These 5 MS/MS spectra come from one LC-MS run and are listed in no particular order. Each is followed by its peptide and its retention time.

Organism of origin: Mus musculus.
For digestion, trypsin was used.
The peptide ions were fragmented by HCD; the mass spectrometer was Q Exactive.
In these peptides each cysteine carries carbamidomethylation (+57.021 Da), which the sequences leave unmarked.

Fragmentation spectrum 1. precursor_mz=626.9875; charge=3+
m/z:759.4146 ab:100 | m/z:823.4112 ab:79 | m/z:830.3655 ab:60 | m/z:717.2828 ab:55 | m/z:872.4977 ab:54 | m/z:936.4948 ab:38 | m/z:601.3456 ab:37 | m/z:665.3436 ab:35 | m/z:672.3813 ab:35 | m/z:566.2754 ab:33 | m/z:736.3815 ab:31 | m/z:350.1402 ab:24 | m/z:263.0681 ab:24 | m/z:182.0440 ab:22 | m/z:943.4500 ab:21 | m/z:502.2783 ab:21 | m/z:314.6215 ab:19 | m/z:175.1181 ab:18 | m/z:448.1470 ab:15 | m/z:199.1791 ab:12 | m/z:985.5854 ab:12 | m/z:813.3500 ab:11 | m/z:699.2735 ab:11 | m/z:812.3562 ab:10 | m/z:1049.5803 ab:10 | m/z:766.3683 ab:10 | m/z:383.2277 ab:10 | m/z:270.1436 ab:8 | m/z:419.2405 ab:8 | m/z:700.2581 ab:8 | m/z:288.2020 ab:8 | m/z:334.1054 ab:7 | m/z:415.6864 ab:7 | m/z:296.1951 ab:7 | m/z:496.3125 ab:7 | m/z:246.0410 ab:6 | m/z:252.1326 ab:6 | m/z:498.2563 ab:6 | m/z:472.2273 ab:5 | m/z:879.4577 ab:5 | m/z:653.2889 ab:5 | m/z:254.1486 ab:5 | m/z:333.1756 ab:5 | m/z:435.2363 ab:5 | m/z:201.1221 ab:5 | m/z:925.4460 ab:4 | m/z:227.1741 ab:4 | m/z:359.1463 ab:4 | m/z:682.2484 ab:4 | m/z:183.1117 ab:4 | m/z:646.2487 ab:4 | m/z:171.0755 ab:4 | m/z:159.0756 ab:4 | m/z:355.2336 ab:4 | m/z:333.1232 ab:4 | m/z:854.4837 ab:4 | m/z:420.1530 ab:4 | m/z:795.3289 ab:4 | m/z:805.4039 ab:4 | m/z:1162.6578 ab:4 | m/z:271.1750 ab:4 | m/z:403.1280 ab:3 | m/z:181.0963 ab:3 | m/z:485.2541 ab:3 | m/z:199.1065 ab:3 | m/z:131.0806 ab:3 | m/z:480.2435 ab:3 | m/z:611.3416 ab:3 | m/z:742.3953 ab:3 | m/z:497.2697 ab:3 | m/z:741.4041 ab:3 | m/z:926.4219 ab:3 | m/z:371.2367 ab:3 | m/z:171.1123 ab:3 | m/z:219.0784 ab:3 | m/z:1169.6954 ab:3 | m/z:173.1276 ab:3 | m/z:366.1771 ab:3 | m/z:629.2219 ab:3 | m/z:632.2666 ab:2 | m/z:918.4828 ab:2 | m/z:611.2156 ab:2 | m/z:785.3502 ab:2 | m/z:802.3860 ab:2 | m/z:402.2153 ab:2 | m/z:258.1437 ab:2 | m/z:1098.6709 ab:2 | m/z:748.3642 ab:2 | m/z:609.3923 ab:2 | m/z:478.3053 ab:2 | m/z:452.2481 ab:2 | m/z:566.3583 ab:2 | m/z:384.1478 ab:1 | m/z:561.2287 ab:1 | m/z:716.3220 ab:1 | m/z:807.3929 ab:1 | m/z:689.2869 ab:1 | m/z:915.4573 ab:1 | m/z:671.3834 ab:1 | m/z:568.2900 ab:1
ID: DM(ox)ANPTALLLSAVM(ox)MLR (0.90) / DM(ox)ANPTALLLSAVMM(ox)LR (0.10)
These differ only in where the modification sits.
Peak assignments, taking the likeliest candidate: 759.4146 = y7-CH4SO | 823.4112 = y7 | 830.3655 = b8 | 717.2828 = b7 | 872.4977 = y8-CH4SO | 936.4948 = y8 | 601.3456 = y5-CH4SO | 665.3436 = y5 | 672.3813 = y6-CH4SO | 566.2754 = y4 | 736.3815 = y6 | 263.0681 = b2 | 943.4500 = b9 | 502.2783 = y4-CH4SO | 175.1181 = y1 | 448.1470 = b4 | 199.1791 = LL-CO internal | 985.5854 = y9-CH4SO | 699.2735 = b7-H2O | 812.3562 = b8-H2O | 1049.5803 = y9 | 766.3683 = b8-CH4SO | 383.2277 = PTAL internal | 270.1436 = PTA internal | 419.2405 = y3 | 700.2581 = b7-NH3 | 288.2020 = y2 | 334.1054 = b3 | 496.3125 = PTALL internal | 252.1326 = PTA-H2O internal | 879.4577 = b9-CH4SO | 653.2889 = b7-CH4SO | 333.1756 = y5^2 | 201.1221 = LS internal | 925.4460 = b9-H2O | 227.1741 = LL internal | 183.1117 = LS-H2O internal | 646.2487 = b6 | 159.0756 = SA internal | 333.1232 = M(ox)AN internal | 420.1530 = a4 | 805.4039 = y7-H2O | 1162.6578 = y10 | 271.1750 = y2-NH3 | 181.0963 = PT-H2O internal | 199.1065 = PT internal | 131.0806 = SA-CO internal | 926.4219 = b9-NH3 | 171.1123 = AV internal | 219.0784 = M(ox)A internal | 1169.6954 = y11-CH4SO | 173.1276 = LS-CO internal | 629.2219 = b6-NH3 | 918.4828 = y8-H2O | 402.2153 = y3-NH3 | 258.1437 = SAV internal | 1098.6709 = y10-CH4SO | 609.3923 = PTALLL internal | 384.1478 = b4-CH4SO | 689.2869 = a7 | 915.4573 = a9
Retention time: 171.2 min

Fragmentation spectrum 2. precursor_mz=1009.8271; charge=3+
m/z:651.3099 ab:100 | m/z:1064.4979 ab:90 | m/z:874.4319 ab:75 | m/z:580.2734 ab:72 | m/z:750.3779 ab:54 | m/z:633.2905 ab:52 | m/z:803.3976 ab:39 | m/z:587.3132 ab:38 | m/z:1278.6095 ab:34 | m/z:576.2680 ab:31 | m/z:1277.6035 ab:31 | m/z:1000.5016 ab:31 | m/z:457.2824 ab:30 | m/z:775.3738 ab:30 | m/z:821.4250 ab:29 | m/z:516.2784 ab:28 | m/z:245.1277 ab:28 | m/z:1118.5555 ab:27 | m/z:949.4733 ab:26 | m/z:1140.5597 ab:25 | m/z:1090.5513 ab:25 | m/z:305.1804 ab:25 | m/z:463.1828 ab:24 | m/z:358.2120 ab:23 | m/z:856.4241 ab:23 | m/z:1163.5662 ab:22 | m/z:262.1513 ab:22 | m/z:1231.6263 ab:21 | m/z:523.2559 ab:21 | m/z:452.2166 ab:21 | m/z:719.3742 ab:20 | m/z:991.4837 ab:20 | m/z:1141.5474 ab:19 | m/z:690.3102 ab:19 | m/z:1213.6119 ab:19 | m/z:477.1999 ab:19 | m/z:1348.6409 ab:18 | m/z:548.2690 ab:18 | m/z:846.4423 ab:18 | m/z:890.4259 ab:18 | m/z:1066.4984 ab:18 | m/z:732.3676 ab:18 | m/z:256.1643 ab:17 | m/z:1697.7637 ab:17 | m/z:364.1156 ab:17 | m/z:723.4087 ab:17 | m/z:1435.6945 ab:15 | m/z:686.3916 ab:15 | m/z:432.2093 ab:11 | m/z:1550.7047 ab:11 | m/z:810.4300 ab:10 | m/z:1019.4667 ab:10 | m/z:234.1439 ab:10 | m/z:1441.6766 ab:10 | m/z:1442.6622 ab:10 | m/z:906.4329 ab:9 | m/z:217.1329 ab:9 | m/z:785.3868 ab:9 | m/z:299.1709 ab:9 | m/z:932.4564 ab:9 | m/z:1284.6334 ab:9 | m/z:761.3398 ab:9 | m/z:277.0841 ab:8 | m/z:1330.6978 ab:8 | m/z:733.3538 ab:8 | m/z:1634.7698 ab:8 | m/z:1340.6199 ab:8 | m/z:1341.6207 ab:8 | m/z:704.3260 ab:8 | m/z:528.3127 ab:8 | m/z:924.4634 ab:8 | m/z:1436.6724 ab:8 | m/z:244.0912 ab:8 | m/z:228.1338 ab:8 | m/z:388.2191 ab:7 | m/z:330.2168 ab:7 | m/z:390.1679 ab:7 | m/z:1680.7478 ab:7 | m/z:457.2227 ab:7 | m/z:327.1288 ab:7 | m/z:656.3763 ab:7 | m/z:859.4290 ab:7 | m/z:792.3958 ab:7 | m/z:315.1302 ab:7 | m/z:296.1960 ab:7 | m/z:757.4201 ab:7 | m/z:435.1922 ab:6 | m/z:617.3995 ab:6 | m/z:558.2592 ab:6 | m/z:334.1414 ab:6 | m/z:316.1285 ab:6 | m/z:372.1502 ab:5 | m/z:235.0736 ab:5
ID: VSM(ox)ELGGLAPFIVFDSANVDQAVAGAM(ox)ASK (0.99)
Peak assignments: 651.3099 = y7 | 1064.4979 = y11 | 874.4319 = b9 | 580.2734 = y6 | 750.3779 = y8 | 633.2905 = b6 | 803.3976 = b8 | 587.3132 = y7-CH4SO | 1278.6095 = y13 13C | 576.2680 = b5 | 1277.6035 = y13 | 1000.5016 = y11-CH4SO | 457.2824 = PFIV internal | 821.4250 = y9 | 516.2784 = y6-CH4SO | 245.1277 = PF internal | 1118.5555 = b11 | 949.4733 = y10 | 1090.5513 = a11 | 305.1804 = y3 | 463.1828 = b4 | 358.2120 = PFI internal | 856.4241 = b9-H2O | 1163.5662 = y12 | 1231.6263 = b12 | 523.2559 = y5 | 452.2166 = y4 | 719.3742 = PFIVFD internal | 690.3102 = b7 | 1213.6119 = b12-H2O | 477.1999 = SM(ox)EL internal | 1348.6409 = y14 | 548.2690 = a5 | 732.3676 = y8-H2O | 1697.7637 = y17 | 364.1156 = SM(ox)E internal | 1435.6945 = y15 | 1550.7047 = y16 | 810.4300 = b9-CH4SO | 234.1439 = y2 | 217.1329 = PF-CO internal | 785.3868 = b8-H2O | 299.1709 = QAV internal | 932.4564 = y10-NH3 | 277.0841 = M(ox)E internal | 1330.6978 = b13 | 733.3538 = y8-NH3 | 244.0912 = DQ internal | 228.1338 = LGG internal | 388.2191 = y4-CH4SO | 390.1679 = M(ox)EL internal | 1680.7478 = y17-NH3 | 315.1302 = DQA internal | 757.4201 = y9-CH4SO | 435.1922 = y4-NH3 | 558.2592 = b5-H2O | 334.1414 = b3 | 316.1285 = b3-H2O | 235.0736 = SM(ox) internal
Retention time: 161.9 min

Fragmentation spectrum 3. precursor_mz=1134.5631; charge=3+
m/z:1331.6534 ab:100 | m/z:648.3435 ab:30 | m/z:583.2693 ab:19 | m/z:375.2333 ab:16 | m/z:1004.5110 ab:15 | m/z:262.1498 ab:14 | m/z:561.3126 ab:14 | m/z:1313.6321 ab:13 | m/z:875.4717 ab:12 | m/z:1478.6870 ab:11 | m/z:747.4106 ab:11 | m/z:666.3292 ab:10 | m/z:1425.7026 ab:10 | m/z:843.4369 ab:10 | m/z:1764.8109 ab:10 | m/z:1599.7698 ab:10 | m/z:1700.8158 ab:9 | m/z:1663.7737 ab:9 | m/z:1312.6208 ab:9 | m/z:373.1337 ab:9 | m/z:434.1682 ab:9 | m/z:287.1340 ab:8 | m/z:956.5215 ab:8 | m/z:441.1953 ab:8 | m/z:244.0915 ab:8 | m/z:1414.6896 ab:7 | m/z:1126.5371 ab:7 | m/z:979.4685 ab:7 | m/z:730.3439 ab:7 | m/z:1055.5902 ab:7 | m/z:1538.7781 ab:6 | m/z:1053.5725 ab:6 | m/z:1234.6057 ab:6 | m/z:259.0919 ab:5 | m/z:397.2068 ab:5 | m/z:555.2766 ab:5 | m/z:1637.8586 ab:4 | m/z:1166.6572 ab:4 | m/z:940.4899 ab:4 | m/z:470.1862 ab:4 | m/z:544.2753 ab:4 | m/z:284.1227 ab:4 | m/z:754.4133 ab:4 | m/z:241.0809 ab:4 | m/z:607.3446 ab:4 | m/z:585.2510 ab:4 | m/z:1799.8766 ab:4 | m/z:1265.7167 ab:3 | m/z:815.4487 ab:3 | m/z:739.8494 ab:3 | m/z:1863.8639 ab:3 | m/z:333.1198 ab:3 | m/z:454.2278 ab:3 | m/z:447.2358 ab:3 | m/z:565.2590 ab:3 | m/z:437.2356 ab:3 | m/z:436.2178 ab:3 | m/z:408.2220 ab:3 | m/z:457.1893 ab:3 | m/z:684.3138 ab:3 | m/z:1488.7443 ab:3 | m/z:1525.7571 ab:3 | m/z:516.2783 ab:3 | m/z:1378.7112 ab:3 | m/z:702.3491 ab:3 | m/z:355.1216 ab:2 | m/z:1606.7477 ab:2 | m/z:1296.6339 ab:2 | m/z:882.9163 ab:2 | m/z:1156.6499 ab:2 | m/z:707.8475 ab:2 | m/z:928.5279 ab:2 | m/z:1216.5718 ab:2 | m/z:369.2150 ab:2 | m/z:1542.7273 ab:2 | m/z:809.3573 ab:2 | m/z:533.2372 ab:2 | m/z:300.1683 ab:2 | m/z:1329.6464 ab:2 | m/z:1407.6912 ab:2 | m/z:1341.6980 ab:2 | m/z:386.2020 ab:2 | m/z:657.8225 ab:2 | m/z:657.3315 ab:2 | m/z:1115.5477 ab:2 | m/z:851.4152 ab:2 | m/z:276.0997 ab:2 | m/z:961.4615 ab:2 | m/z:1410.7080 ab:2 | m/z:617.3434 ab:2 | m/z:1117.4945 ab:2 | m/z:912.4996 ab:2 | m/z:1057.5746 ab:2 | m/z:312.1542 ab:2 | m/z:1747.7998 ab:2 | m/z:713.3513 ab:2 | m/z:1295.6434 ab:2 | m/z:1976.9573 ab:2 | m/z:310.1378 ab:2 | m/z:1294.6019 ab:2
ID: GGEEPLPEGLFWLLVTGQM(ox)PTEEQVSWLSR (0.99)
Peak assignments: 1331.6534 = y11 | 648.3435 = y5 | 583.2693 = b6 | 375.2333 = y3 | 1004.5110 = y8 | 262.1498 = y2 | 561.3126 = y4 | 1313.6321 = y11-H2O | 875.4717 = y7 | 1478.6870 = y12 | 747.4106 = y6 | 666.3292 = y11^2 | 1425.7026 = b13 | 1764.8109 = y15 | 1599.7698 = y14-CH4SO | 1700.8158 = y15-CH4SO | 1663.7737 = y14 | 1312.6208 = b12 | 373.1337 = b4 | 434.1682 = TGQM(ox) internal | 287.1340 = TGQ internal | 244.0915 = b3 | 1414.6896 = y12-CH4SO | 1126.5371 = b11 | 979.4685 = b10 | 1538.7781 = b14 | 1234.6057 = y10 | 259.0919 = EE internal | 397.2068 = LPEG internal | 555.2766 = a6 | 1637.8586 = b15 | 470.1862 = b5 | 544.2753 = PEGLF internal | 284.1227 = PEG internal | 241.0809 = EE-H2O internal | 607.3446 = PLPEGL internal | 585.2510 = PTEEQ internal | 1799.8766 = y16-CH4SO | 739.8494 = y12^2 | 333.1198 = GQM(ox) internal | 447.2358 = LFW internal | 565.2590 = b6-H2O | 437.2356 = EPLP internal | 457.1893 = PTEE internal | 684.3138 = PTEEQV internal | 355.1216 = b4-H2O | 1606.7477 = y13 | 882.9163 = y15^2 | 707.8475 = y12-CH4SO^2 | 809.3573 = b8 | 300.1683 = WL internal | 1407.6912 = b13-H2O | 386.2020 = VTGQ internal | 657.8225 = y11-NH3^2 | 657.3315 = y11-H2O^2 | 1115.5477 = y9-H2O | 276.0997 = QM(ox) internal | 961.4615 = b10-H2O | 1747.7998 = y15-NH3 | 1976.9573 = y17 | 1294.6019 = b12-H2O
Retention time: 172.7 min

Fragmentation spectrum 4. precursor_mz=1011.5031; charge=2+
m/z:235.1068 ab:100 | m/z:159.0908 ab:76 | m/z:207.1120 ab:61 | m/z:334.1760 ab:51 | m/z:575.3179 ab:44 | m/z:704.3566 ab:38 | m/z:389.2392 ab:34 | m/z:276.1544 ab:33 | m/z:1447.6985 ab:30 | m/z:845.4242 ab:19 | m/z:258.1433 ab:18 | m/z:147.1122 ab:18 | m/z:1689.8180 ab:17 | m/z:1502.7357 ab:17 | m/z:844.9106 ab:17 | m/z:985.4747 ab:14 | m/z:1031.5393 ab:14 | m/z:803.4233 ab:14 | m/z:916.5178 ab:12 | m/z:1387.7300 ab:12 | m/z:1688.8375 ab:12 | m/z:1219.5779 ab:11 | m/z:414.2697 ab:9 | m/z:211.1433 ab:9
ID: AYVWDNNKDLVEWLEK (0.99)
Peak assignments: 235.1068 = b2 | 159.0908 = imm W | 207.1120 = a2 | 334.1760 = b3 | 575.3179 = y4 | 704.3566 = y5 | 389.2392 = y3 | 276.1544 = y2 | 1447.6985 = b12 | 258.1433 = y2-H2O | 147.1122 = y1 | 1502.7357 = y12 | 844.9106 = y13^2 | 1031.5393 = y8 | 803.4233 = y6 | 916.5178 = y7 | 1387.7300 = y11 | 1688.8375 = y13 | 1219.5779 = b10
Retention time: 150.7 min

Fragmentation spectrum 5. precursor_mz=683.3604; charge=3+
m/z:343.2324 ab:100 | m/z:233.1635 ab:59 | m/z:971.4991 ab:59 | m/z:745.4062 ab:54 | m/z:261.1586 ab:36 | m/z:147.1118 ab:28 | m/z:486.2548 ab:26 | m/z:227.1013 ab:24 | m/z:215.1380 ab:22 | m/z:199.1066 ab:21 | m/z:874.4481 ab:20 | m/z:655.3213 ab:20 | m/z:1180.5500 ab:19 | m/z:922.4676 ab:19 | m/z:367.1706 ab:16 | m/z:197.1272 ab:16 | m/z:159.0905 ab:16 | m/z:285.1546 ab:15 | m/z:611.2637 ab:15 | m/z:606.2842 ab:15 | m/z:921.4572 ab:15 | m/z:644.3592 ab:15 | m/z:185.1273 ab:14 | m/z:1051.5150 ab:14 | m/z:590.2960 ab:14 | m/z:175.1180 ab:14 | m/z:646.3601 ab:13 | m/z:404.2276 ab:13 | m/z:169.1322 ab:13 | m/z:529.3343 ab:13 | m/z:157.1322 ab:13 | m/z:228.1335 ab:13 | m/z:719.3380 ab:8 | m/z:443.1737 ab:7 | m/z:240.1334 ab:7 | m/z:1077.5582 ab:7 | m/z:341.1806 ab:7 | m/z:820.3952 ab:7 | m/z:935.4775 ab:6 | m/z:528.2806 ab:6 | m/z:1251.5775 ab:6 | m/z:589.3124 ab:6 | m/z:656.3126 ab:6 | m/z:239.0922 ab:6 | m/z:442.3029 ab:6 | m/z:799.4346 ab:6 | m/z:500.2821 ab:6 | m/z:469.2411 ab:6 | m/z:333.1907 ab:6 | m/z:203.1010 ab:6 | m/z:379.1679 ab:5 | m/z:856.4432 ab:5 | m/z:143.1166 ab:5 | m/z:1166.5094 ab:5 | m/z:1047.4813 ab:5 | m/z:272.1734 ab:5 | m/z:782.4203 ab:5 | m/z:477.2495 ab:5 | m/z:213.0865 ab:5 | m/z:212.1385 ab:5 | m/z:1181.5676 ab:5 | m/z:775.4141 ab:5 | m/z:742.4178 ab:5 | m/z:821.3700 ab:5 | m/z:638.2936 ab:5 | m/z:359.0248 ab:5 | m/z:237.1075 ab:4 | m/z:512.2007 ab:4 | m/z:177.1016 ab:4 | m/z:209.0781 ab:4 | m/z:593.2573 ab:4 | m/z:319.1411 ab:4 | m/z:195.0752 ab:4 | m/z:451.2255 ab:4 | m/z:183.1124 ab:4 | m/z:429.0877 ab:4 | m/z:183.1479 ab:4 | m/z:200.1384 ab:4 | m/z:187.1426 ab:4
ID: FLLGNLTGFNPETDSVPVK (0.99)
Peak assignments: 343.2324 = y3 | 233.1635 = a2 | 971.4991 = y9 | 745.4062 = y7 | 261.1586 = b2 | 147.1118 = y1 | 486.2548 = y9^2 | 227.1013 = PE internal | 215.1380 = LT internal | 199.1066 = PE-CO internal | 874.4481 = y8 | 197.1272 = VP internal | 285.1546 = LGN internal | 644.3592 = y6 | 169.1322 = VP-CO internal | 529.3343 = y5 | 228.1335 = NL internal | 443.1737 = PETD internal | 1077.5582 = b10 | 528.2806 = b5-NH3 | 442.3029 = y4 | 799.4346 = b8-NH3 | 856.4432 = y8-H2O | 477.2495 = y9-H2O^2 | 742.4178 = b7-NH3 | 319.1411 = GFN internal | 200.1384 = NL-CO internal | 187.1426 = LT-CO internal
Retention time: 153.4 min